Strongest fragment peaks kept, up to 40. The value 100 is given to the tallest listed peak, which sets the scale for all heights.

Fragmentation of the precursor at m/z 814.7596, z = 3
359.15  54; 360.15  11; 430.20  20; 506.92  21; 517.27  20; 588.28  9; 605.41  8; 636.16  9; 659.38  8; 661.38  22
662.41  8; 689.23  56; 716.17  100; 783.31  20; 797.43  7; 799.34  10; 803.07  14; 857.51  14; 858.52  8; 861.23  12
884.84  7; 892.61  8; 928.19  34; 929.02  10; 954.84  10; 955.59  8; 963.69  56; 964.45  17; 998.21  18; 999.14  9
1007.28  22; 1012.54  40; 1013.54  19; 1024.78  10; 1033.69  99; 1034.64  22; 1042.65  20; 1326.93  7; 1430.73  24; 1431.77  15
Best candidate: (tmtpro)-ENLPVSSDGNLPQQAASAPSR (good)
PTMs: a TMTpro tag on the N-terminus; Monoisotopic mass: 2441.2471 Da; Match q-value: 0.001; Protein: Apoptosis-stimulating of p53 protein 2 (TP53BP2, Q13625); Protein's organism: Homo sapiens; Measured neutral mass: 2441.257 Da; Order not fixed by the main ion series: E1-L3, P4-V5, S6-L11, P12-Q14, P19-R21
Peaks accounted for:
359.15 → y3
360.15 → y3 13C
430.20 → y4
506.92 → y10++
517.27 → y5
588.28 → y6
659.38 → y7
661.38 → b3
662.41 → b3 13C
716.17 → b11++
857.51 → b5
858.52 → b5 13C
892.61 → b14++
928.19 → b15++
963.69 → b16++
998.21 → b17-H2O++
1007.28 → b17++
1012.54 → y10
1033.69 → b18-H2O++
1042.65 → b18++
1430.73 → b11
1431.77 → b11 13C

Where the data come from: Species: Homo sapiens. Proximity labeling screen to identify signaling partners of the G protein alpha subunit Galphaq in HEK293A cells using TurboID fused to wild-type or constitutively active (Q209L) Galphaq, with a plasma membrane-targeted TurboID-CaaX as a non-specific control, each in triplicate. Biotinylated proteins were captured by streptavidin and quantified by TMT10plex multiplexed LC-MS/MS. Peptides were generated by digestion with trypsin. Run on Orbitrap Fusion, fragmented with CID. Low-resolution MS/MS; allow 0.5 m/z on fragment masses.